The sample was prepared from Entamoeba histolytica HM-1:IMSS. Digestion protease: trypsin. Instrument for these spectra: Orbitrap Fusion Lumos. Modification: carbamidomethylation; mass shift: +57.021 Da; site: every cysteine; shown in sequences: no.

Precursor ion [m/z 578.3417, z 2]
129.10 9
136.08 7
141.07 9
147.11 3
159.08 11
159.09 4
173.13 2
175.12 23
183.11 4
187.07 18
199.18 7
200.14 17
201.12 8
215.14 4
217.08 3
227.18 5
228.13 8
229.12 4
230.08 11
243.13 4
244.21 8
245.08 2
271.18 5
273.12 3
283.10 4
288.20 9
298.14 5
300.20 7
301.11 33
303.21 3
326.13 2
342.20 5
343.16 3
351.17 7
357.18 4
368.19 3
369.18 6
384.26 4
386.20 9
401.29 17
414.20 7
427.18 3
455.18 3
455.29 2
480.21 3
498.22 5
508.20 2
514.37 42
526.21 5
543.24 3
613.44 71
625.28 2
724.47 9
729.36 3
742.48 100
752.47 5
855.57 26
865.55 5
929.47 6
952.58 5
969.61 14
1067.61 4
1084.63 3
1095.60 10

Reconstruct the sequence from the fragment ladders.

The 2+ precursor ion, m/z 578.3417, has neutral mass 1154.669 Da.

y ladder, starting at 19.018 for water plus a proton, read from the C-terminus:
y1 175.12: +156.10 = R
y2 288.20: +113.08 = L/I
y3 401.29: +113.09 = L/I
y4 514.37: +113.08 = L/I
y5 613.44: +99.07 = V
y6 742.48: +129.04 = E
y7 855.57: +113.09 = L/I
y8 969.61: +114.04 = N
y9 1084.63: +115.02 = D
From the end of the y ladder to the whole peptide (MH+): 71.05 = A

b series, N-terminal residue first, counted from a proton (1.007):
b 187.07: +186.06 = a gap that fits W, or A + D, or E + G (order open)
b 301.11: +114.04 = N
b 414.20: +113.09 = L/I
b 543.24: +129.04 = E

Match = ADNLEVILLR, mass (calc.) = 1154.666 Da. The ladders do not distinguish L from I.

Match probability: 99%
Labelled peaks: a2 (159.08), y1 (175.12), b2 (187.07), internal IL-CO (199.18), internal NL-CO (200.14), internal EV-CO (201.12), internal LE-CO (215.14), internal IL (227.18), internal NL (228.13), internal EV (229.12), internal DN (230.08), internal LE (243.13), y2-NH3 (271.18), a3 (273.12), b3-H2O (283.10), y2 (288.20), b3 (301.11), internal LEV (342.20), internal DNL (343.16), internal NLE (357.18), y3-NH3 (384.26), a4 (386.20), y3 (401.29), b4 (414.20), internal LEVI (455.29), y4 (514.37), b5-NH3 (526.21), b5 (543.24), y5 (613.44), b6-NH3 (625.28), y6-H2O (724.47), y6 (742.48), y7 (855.57), y8-NH3 (952.58), y8 (969.61), y9-NH3 (1067.61), y9 (1084.63)